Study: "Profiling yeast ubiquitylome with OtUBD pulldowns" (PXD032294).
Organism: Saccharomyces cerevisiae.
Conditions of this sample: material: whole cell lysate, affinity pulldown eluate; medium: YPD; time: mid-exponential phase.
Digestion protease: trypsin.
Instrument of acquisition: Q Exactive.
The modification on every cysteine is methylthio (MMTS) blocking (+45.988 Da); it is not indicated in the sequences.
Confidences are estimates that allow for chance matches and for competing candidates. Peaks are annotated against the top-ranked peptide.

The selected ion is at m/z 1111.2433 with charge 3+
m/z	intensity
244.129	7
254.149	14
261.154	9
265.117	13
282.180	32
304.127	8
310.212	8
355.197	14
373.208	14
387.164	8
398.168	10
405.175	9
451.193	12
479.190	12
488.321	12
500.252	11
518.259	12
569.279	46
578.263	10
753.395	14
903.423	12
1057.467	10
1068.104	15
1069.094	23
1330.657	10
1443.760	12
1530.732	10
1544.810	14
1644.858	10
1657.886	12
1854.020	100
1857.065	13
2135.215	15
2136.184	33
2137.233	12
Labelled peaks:
m/z 261.154: y2
m/z 488.321: y4
m/z 1443.760: y12
m/z 1544.810: y13
m/z 1657.886: y14
m/z 1854.020: y16
m/z 2135.215: y19
m/z 1068.104: y19^2
m/z 373.208: b4
m/z 244.129: y2-NH3
m/z 254.149: b3-H2O
m/z 355.197: b4-H2O
m/z 518.259: b5-H2O
m/z 265.117: internal TY
m/z 282.180: internal PAL
m/z 310.212: internal LPV
m/z 398.168: internal SFY
Best hit: GTITYYTSFYPALPVLTLEEIQDLDKVNK
Reliability: fairly high
Chemical formula: C155H239N33O48; Precursor error: -5.8 ppm; Intensity explained: 55%; Bond coverage: 8 of 28; Protein match: Tricalbin-1 (TCB1, Q12466); Taxon: Saccharomyces cerevisiae; Residues whose order the peaks leave open: G1-T4, Y5-Y10, P11-L13, P14-V15, L18-D25, K26-V27, N28-K29